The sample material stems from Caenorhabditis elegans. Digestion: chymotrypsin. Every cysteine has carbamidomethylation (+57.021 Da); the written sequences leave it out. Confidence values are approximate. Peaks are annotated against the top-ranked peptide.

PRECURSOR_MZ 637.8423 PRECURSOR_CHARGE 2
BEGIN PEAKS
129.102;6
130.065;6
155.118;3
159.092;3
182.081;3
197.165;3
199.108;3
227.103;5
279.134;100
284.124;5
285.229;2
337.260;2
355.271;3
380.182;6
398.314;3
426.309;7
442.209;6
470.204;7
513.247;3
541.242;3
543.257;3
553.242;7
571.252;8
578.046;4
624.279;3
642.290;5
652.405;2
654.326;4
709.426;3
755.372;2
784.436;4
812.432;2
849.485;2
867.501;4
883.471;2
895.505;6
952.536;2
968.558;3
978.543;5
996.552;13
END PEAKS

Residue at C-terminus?
Y = tyrosine.

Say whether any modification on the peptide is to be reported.
The answer is no.

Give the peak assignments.
y2	279.134
b9	996.552
internal PEGWT	571.252
b4	426.309
internal PEGW	470.204
y3	380.182
internal GWTP	442.209
b8	895.505
internal PEG	284.124
b9-H2O	978.543
internal PE	227.103
Imm-W	159.092
b7	709.426
internal TP	199.108
y1	182.081
a9	968.558
b3	355.271
a4	398.314
b6	652.405
b3-H2O	337.260

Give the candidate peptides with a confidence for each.
KIIAPEGWTPY (0.99)

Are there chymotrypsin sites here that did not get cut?
missed=1; after W8.